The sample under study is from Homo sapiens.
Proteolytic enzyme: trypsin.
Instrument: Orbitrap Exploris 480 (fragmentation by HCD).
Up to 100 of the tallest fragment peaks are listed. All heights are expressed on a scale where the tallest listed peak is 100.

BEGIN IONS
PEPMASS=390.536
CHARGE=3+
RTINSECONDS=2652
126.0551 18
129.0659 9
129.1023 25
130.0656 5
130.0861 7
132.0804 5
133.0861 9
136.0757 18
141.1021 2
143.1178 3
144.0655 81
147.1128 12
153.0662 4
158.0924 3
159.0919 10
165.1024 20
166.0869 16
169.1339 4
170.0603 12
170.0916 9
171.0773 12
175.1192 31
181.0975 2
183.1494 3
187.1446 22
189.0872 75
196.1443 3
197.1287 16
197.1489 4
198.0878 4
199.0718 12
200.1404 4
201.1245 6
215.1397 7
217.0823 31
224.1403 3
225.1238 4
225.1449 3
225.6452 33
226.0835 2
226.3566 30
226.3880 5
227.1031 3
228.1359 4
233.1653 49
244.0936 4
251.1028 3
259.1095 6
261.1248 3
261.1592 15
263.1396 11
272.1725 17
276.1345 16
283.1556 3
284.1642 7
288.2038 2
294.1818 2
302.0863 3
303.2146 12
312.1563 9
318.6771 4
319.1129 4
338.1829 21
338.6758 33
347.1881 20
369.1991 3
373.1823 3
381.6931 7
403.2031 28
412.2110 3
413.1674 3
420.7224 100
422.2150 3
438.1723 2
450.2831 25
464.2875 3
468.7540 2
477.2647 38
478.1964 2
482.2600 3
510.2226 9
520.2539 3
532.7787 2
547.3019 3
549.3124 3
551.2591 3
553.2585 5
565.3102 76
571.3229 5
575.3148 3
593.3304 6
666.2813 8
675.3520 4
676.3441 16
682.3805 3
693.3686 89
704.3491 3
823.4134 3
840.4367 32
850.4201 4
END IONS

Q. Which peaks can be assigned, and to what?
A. y_1 +R at 175.12, y_2 +K at 303.21, y_3 +F at 450.28, y_3 2+ at 225.65, y_4 +D at 565.31, y_4 2+ at 283.16, y_5 +Q at 693.37, y_5 2+ at 347.19, y_6 +F at 840.44, y_6 2+ at 420.72, y_7 2+ +L at 477.26, b_2 +DT at 217.08, y_1-NH3 at 158.09, y_4-H2O at 547.30, y_5-H2O at 675.35, y_5-NH3 at 676.34, y_5-H2O 2+ at 338.18, y_5-NH3 2+ at 338.68, y_6-NH3 at 823.41, y_6-NH3 2+ at 412.21, y_7-NH3 2+ at 468.75, b_2-H2O at 199.07, b_3-H2O at 312.16, a_2 at 189.09, int. TL-CO at 187.14, int. TL-H2O at 197.13, int. TL at 215.14, int. LF-CO at 233.17, int. QD at 244.09, int. LF at 261.16, int. FQ at 276.13

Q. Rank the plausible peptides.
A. DTLFQDFKR (prob. 0.99)

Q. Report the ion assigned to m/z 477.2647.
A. The peak at m/z 477.2647 is the ion y_7 2+, which here means the last 7 residues (LFQDFKR), charge 2+.

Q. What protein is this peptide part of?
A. Unconventional myosin-Id (MYO1D, O94832), residues 525 to 533.

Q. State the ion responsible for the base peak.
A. Ion: y_6 2+. m/z: 420.7224. Corresponds to the last 6 residues (FQDFKR), charge 2+.

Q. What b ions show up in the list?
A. b2.